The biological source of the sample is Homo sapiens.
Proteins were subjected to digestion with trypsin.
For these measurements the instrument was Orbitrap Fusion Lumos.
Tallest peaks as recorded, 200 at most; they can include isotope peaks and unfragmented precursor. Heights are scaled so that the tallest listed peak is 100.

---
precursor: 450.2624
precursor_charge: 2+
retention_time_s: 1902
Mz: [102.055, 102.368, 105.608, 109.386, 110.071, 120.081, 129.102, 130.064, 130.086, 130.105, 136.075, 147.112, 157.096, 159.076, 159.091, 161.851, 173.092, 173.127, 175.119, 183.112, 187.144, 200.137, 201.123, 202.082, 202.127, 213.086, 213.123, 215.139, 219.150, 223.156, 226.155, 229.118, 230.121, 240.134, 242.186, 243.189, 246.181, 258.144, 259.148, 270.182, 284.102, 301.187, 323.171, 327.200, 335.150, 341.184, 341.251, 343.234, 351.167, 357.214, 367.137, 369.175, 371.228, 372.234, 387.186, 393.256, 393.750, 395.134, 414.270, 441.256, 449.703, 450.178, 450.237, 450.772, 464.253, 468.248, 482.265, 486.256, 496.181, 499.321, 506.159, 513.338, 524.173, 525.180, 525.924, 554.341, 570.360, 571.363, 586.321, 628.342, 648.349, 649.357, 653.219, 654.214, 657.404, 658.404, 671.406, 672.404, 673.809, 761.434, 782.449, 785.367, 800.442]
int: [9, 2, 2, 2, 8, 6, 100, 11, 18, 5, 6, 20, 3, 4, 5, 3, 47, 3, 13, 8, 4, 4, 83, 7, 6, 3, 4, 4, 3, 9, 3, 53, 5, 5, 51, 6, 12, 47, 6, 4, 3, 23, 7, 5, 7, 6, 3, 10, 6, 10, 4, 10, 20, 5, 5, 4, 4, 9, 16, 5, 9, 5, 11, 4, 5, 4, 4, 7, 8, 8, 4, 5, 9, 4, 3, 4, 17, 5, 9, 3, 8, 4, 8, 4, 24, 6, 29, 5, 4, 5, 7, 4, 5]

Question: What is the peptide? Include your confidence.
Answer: VETGVLKPG, probability 99%

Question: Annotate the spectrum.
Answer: 201.12 -> a2, 229.12 -> b2, 258.14 -> internal TGV, 173.09 -> y2, 671.41 -> y7, 301.19 -> y3, 371.23 -> internal TGVL, 570.36 -> y6, 414.27 -> y4, 369.18 -> b4-H2O, 102.06 -> imm E, 486.26 -> b5, 259.15 -> internal TGV isotope, 202.13 -> a2 isotope, 513.34 -> y5, 372.23 -> internal TGVL isotope, 800.44 -> y8, 230.12 -> b2 isotope, 240.13 -> internal TGV-H2O, 441.26 -> prec-H2O++, 327.20 -> y7-H2O++, 571.36 -> y6 isotope, 672.40 -> y7 isotope, 387.19 -> b4, 468.25 -> b5-H2O, 270.18 -> internal GVL, 341.25 -> internal VLK

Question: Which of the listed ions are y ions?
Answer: y2, y3, y4, y5, y6, y7 and y8.

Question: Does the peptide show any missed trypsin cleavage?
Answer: Count: 0.